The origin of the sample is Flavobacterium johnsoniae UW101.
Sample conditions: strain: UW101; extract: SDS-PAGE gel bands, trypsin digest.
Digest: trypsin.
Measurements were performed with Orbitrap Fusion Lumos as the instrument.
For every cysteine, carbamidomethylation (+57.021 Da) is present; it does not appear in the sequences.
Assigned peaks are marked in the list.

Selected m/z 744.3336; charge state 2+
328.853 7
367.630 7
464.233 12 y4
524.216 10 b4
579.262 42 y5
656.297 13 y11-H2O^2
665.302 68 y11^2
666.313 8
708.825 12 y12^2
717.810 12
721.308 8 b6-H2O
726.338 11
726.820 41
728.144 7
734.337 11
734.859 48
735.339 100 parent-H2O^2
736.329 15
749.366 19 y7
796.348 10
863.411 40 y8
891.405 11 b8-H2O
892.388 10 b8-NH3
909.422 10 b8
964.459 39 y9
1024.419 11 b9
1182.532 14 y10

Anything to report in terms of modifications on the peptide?
Yes. The peptide carries the following: dioxidation on W4.

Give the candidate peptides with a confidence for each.
ASFW(diox)TNGIDSETK
Reliability: very likely, 90%
Runners-up: none

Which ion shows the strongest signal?
m/z 735.339 is due to parent-H2O^2, that is, the whole peptide after loss of water.

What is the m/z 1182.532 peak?
The m/z 1182.532 peak is y10, meaning the last 10 residues (WTNGIDSETK), charge 1+.